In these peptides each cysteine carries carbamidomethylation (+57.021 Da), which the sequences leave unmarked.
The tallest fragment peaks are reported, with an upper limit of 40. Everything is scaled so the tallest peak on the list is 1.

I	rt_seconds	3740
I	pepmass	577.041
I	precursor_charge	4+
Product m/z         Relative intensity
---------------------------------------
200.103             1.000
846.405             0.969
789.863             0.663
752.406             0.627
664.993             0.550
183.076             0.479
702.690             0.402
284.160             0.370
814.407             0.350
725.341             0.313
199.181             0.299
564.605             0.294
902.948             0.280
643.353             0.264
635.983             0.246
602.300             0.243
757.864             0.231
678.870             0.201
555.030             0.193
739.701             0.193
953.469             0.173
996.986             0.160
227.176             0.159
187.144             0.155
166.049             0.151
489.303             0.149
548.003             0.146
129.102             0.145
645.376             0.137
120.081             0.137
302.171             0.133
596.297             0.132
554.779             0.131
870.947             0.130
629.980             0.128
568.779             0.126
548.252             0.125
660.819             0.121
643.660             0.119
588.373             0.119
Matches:
1. AQLSTILEEEKAQQEERM(ox)R: 0.99
Modified residues: oxidation on M18; Formula: C94H161N29O36S; Theoretical neutral mass: 2304.1380 Da; Cleavages seen: 9 of 18; Source protein: Focal adhesion kinase 1 (PTK2, Q05397); Neutral mass: 2304.135 Da; Stretches of unproven order: A1-Q2, K11-R19
Peak assignments:
b2-17 183.076
int(IL-28) 199.181
b2 200.103
int(IL) 227.176
int(LST-18) 284.160
int(LST) 302.171
y13^3 564.605
y9^2 596.297
y14^3 602.300
y15^3 635.983
y10^2 660.819
y16^3 664.993
y17^3 702.690
y11^2 725.341
y12-64^2 757.864
y12^2 789.863
y13-64^2 814.407
y13^2 846.405
y14-64^2 870.947
y14^2 902.948
y15^2 953.469
y16^2 996.986

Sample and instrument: The origin of the sample is Homo sapiens. The sample: material: cultured breast cancer cells. Peptides were produced with trypsin as the protease. Fragmentation mode: HCD.